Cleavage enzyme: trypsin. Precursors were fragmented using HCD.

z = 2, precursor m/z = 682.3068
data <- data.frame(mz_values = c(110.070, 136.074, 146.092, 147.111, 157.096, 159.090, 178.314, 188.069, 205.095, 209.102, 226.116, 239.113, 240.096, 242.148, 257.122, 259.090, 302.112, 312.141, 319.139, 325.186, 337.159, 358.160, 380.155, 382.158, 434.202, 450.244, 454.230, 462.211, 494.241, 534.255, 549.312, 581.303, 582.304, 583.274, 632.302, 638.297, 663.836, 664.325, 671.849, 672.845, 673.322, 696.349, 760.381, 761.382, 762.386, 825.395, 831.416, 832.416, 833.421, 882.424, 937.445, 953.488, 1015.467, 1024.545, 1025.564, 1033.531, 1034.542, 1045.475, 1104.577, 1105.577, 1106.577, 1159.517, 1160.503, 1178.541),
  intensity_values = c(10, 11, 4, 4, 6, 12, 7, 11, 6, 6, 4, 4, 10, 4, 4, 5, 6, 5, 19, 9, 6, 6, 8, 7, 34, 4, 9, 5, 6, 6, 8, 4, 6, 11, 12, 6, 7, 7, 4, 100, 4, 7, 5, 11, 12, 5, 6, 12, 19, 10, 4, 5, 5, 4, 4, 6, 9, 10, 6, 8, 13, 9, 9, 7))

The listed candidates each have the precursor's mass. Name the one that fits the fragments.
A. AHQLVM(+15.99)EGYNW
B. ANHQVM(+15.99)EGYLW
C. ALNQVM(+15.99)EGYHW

Answer A: AHQLVM(+15.99)EGYNW.

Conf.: secure
Fragment ions:
* 205.095 = y_1
* 319.139 = y_2
* 209.102 = b_2
* 337.159 = b_3
* 450.244 = b_4
* 549.312 = b_5
* 696.349 = b_6
* 825.395 = b_7
* 1045.475 = b_9
* 1159.517 = b_10
* 302.112 = y_2-17
* 110.070 = imm(H)
* 136.074 = imm(Y)
* 159.090 = imm(W)